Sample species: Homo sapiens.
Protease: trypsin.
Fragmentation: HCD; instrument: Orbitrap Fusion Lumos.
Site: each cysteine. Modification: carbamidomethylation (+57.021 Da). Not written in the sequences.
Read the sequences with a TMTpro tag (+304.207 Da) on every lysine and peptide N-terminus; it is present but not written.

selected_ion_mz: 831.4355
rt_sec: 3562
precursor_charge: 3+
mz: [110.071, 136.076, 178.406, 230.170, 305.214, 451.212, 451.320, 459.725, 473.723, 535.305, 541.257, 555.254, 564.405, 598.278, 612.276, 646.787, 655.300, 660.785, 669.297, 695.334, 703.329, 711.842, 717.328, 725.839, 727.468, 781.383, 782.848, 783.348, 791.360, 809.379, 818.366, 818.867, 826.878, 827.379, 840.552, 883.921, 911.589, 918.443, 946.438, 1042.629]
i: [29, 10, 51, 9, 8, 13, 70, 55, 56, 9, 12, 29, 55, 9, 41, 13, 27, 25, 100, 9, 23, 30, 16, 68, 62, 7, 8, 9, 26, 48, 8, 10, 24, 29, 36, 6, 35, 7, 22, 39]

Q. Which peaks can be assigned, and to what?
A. 110.071 [imm(H)], 136.076 [imm(Y)], 305.214 [tag ion], 451.320 [y1+], 473.723 [b5++], 535.305 [b2+], 555.254 [b6++], 564.405 [y2+], 612.276 [b7++], 660.785 [b8-NH3++], 669.297 [b8++], 695.334 [b3+], 717.328 [b9-NH3++], 725.839 [b9++], 727.468 [y3+], 781.383 [a4+], 782.848 [b10-NH3++], 783.348 [b10-NH3++ isotope], 791.360 [b10++], 809.379 [b4+], 818.366 [b11-NH3++], 818.867 [b11-NH3++ isotope], 826.878 [b11++], 827.379 [b11++ isotope], 840.552 [y4+], 911.589 [y5+], 918.443 [a5+], 946.438 [b5+], 1042.629 [y6+]

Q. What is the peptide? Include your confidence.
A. TECNHYNNIMALYLK
Assignment confidence: 99%